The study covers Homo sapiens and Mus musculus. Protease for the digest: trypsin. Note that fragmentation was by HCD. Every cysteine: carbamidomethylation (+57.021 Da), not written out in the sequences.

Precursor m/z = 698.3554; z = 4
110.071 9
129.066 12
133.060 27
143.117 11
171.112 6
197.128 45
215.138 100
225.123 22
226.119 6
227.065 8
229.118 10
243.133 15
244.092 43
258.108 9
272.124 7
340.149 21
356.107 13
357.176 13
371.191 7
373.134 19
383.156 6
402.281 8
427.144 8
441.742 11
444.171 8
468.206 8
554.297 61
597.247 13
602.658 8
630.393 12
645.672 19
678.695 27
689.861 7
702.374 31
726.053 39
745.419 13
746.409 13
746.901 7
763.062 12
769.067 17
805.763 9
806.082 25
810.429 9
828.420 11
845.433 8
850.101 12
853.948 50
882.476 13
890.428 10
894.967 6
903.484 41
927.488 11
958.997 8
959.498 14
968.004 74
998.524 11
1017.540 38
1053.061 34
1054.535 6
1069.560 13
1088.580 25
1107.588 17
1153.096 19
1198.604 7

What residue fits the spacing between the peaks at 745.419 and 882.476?
The gap is 137.057, which matches histidine (H), residue mass 137.059.

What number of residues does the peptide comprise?
Peptide length = 24 residues.

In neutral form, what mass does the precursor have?
The calculation (m/z − 1.00728) × 4 returns 2789.392 Da.

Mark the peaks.
402.281: y3 +RVK
630.393: y5 +LD
745.419: y6 +D
882.476: y7 +H
441.742: y7++
1107.588: y9 +PQ
554.297: y9++
689.861: y11++ +RD
746.409: y12++ +L
810.429: y13++ +Q
853.948: y14++ +S
903.484: y15++ +V
602.658: y15+++
968.004: y16++ +E
645.672: y16+++
1017.540: y17++ +V
678.695: y17+++
1053.061: y18++ +A
702.374: y18+++
1088.580: y19++ +A
726.053: y19+++
1153.096: y20++ +E
769.067: y20+++
850.101: y22+++ +DQ
243.133: b2 +EI
845.433: y14-NH3++
894.967: y15-NH3++
958.997: y16-H2O++
959.498: y16-NH3++
225.123: b2-H2O
340.149: b3-H2O
468.206: b4-H2O
597.247: b5-H2O
215.138: a2
143.117: internal AV-CO
171.112: internal AV
226.119: internal PQ
229.118: internal ID
244.092: internal DQ
258.108: internal QE
272.124: internal EAA
357.176: internal IDQ
371.191: internal EAAV
373.134: internal DQE
444.171: internal DQEA
110.071: immonium H

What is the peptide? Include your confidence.
EIDQEAAVEVSQLRDPQHDLDRVK, probability 0.99

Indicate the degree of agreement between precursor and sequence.
The calculated m/z comes out at 698.3559, for an error of -0.7 ppm.

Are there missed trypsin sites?
2 skipped, after R14 and R22.

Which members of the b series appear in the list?
b2.